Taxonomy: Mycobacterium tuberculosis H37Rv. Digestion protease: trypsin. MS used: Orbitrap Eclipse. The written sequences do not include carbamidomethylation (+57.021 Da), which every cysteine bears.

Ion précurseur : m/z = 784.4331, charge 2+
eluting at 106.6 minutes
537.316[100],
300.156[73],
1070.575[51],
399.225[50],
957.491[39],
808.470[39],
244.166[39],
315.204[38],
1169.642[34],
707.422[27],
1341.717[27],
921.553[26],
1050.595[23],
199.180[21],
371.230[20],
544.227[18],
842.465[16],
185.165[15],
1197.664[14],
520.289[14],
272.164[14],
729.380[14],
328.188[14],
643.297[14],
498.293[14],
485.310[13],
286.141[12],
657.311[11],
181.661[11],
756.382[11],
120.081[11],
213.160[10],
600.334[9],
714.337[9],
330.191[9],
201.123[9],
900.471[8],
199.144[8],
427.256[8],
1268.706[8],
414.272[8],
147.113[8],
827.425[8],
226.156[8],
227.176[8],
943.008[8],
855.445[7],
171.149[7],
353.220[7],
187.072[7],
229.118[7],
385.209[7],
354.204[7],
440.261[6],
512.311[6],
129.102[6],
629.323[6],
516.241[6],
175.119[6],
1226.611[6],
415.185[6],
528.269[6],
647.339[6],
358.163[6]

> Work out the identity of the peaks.
147.113 is y1 +K | 244.166 is y2 +P | 315.204 is y3 +A | 414.272 is y4 +V | 485.310 is y5 +A | 600.334 is y6 +D | 729.380 is y7 +E | 842.465 is y8 +I | 957.491 is y9 +D | 1070.575 is y10 +L | 1169.642 is y11 +V | 1268.706 is y12 +V | 187.072 is b2 +AD | 300.156 is b3 +I | 399.225 is b4 +V | 498.293 is b5 +V | 129.102 is y1-H2O | 226.156 is y2-H2O | 272.164 is a3 | 171.149 is internal-VV-CO | 185.165 is internal-IV-CO | 199.144 is internal-VV | 201.123 is internal-DI-CO | 213.160 is internal-IV | 229.118 is internal-DI | 286.141 is internal-DAV | 328.188 is internal-DIV | 358.163 is internal-DIE | 415.185 is internal-EDAV | 427.256 is internal-DIVV

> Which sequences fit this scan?
ADIVVLDIEDAVAPK [very high]
Likely co-fragmented peptide: LLGSFELTGIPPAPR, charge 2, m/z 784.45; its peaks: 175.119 is y1 | 227.176 is b2 | 371.230 is b4 | 440.261 is y4 | 537.316 is y5 | 647.339 is b6 | 707.422 is y7 | 808.470 is y8 | 921.553 is y9 | 1050.595 is y10 | 1197.664 is y11 | 1341.717 is y13